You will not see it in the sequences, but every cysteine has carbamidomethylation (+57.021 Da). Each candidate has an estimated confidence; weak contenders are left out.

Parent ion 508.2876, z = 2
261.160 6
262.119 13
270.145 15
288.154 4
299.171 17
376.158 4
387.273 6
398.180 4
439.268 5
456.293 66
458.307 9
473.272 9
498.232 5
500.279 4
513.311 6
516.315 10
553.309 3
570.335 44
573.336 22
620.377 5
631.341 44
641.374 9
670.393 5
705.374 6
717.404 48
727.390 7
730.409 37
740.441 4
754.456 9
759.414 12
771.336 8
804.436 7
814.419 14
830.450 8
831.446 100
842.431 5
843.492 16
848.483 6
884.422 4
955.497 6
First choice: ALNFNPLAR
Chance of being right: 99%
Chemical formula: C46H74N14O12; Calculated mass: 1014.5611 Da; Mass error: -0.4 ppm; Cleavages seen: 4 of 8; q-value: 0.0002; Source protein: Protein kinase domain protein (MXAN_2077, Q1DAL7); Protein positions: 281-289; Protein's organism: Myxococcus xanthus; Neutral mass: 1014.561 Da
Peak assignments: int(NF) (262.119), b3 (299.171), int(NFN) (376.158), y4-NH3 (439.268), y4 (456.293), y5-NH3 (553.309), y5 (570.335), y6 (717.404), y7-NH3 (814.419), y7 (831.446)

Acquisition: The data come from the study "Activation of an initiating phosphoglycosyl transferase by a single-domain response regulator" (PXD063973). The sample comes from Myxococcus xanthus DK 1622. Conditions of this sample: strain: DK1622 background; material: cells. Protease used: trypsin. The instrument was Orbitrap Exploris 480, and the fragmentation method was HCD.